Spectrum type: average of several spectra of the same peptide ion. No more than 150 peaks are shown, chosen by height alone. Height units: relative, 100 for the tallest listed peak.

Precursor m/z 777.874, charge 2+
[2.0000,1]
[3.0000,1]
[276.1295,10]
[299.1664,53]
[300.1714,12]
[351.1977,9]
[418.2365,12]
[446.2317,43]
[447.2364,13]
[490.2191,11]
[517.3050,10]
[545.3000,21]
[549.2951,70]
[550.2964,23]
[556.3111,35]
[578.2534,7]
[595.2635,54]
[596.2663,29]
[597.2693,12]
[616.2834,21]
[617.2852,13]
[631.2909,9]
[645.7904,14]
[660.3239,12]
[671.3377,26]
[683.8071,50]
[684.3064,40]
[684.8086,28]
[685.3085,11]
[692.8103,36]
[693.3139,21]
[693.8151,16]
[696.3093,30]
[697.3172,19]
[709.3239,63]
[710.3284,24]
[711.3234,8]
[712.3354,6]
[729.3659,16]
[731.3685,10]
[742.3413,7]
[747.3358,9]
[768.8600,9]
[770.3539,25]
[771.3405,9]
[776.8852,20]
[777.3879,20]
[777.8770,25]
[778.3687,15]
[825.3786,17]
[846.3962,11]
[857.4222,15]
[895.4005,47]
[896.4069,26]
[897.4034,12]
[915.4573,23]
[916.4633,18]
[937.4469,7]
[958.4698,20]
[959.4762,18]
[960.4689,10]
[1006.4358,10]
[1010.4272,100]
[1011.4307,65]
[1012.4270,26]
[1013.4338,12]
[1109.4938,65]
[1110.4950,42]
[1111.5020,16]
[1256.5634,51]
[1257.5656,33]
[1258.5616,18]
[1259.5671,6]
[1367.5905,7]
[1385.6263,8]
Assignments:
- 276.1295: internal-QF
- 299.1664: b3
- 300.1714: b3 M+1
- 351.1977: y3
- 418.2365: a4
- 446.2317: b4
- 447.2364: b4 M+1
- 490.2191: internal-QFVD
- 517.3050: a5
- 545.3000: b5
- 549.2951: y5
- 550.2964: y5 M+1
- 660.3239: b6
- 683.8071: y11-H2O++
- 684.3064: y11-H2O++ M+1
- 684.8086: y11-H2O++ M+2
- 685.3085: y11-H2O++ M+3
- 692.8103: y11++
- 693.3139: y11++ M+1
- 693.8151: y11++ M+2
- 709.3239: y6
- 710.3284: y6 M+1
- 711.3234: y6 M+2
- 712.3354: y6 M+3
- 742.3413: y12++
- 768.8600: p-H2O++
- 846.3962: b7
- 895.4005: y7
- 896.4069: y7 M+1
- 897.4034: y7 M+2
- 1006.4358: b8
- 1010.4272: y8
- 1011.4307: y8 M+1
- 1012.4270: y8 M+2
- 1013.4338: y8 M+3
- 1109.4938: y9
- 1110.4950: y9 M+1
- 1111.5020: y9 M+2
- 1256.5634: y10
- 1257.5656: y10 M+1
- 1258.5616: y10 M+2
- 1259.5671: y10 M+3
- 1367.5905: y11-NH3
ID: AVQFVDWC[Carbamidomethyl]PTGFK (confident, 99%)
Mods: carbamidomethylation on C8; Calculated monoisotopic mass: 1553.7337 Da; Matched intensity: 68%; Bond coverage: 9 of 12

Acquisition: Species sampled: Zea mays. Fragmentation used: CID.